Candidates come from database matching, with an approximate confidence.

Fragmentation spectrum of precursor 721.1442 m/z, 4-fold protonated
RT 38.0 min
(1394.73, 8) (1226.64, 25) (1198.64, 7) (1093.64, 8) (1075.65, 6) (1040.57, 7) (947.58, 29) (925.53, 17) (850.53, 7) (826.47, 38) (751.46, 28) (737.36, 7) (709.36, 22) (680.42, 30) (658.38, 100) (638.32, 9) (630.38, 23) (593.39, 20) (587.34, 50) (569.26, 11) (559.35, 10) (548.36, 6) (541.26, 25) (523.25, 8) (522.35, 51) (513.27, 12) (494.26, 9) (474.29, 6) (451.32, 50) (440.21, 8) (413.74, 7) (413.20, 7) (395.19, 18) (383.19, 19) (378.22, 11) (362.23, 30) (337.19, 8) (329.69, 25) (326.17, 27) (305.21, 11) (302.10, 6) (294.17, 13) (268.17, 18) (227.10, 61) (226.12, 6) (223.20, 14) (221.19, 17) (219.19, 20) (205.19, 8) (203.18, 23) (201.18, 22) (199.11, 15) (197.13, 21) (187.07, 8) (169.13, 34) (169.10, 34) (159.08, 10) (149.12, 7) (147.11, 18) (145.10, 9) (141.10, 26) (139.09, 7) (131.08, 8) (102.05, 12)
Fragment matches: 102.05 (immonium E), 131.08 (internal-AS-CO), 159.08 (internal-AS), 169.10 (internal-AP), 169.13 (internal-PV-CO), 187.07 (internal-GE), 197.13 (internal-PV), 199.11 (internal-EP-CO), 226.12 (internal-PQ), 227.10 (internal-EP), 268.17 (internal-PAV), 302.10 (internal-DGE), 305.21 (whole tag), 326.17 (internal-PEV), 362.23 (b1), 395.19 (internal-EPAP), 413.20 (internal-PEVS), 440.21 (internal-PAVDG), 451.32 (y1), 474.29 (y7++), 494.26 (internal-PAPEV), 522.35 (y2), 541.26 (internal-PEVSGA), 559.35 (a3), 569.26 (internal-PAVDGE), 587.34 (b3), 593.39 (y3), 630.38 (a4), 658.38 (b4), 680.42 (y4), 751.46 (y5), 826.47 (b6), 850.53 (y6), 925.53 (b7), 947.58 (y7), 1040.57 (b8), 1075.65 (y9), 1226.64 (b10), 1394.73 (b12)
Proposed peptides:
1) [iTRAQ8plex]-GPQAPAVDGEPAPEVSGAPVASAAK[iTRAQ8plex] [0.99]
Mods: an iTRAQ 8-plex tag on the N-terminus and an iTRAQ 8-plex tag on K25
Calculated mass: 2880.5443 Da
Precursor mass error: +1.2 ppm
Share of listed intensity explained: 73%
Cleavages seen: 16 of 24

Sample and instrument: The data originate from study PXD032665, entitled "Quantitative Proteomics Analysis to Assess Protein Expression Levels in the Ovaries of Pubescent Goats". Taxonomy: Capra hircus. Conditions of this sample: strain: Anhui white goat; material: ovary; itraq mix: prepubertal and pubertal ovaries. The peptides come from proteins digested with trypsin. Spectra were acquired on Q Exactive HF.